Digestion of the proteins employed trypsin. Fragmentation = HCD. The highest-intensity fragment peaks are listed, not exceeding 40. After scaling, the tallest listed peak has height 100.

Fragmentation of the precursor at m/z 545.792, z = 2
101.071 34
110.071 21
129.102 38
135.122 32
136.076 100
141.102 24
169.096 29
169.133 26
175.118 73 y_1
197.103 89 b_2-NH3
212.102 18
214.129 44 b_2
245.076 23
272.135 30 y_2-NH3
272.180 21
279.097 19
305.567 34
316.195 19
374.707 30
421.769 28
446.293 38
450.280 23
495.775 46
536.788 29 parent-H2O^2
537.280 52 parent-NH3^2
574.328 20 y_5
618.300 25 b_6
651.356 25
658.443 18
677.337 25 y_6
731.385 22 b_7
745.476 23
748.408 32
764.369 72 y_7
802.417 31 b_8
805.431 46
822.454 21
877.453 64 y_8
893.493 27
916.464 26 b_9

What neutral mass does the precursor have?
1089.569 Da [(m/z − 1.00728) × 2].

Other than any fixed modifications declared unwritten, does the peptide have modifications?
No, none to report.

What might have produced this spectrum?
GRISCTIANR
Match confidence: high, 99%
Alternative assignments: none

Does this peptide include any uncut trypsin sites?
The missed-cleavage count is 1, with no cut after R2.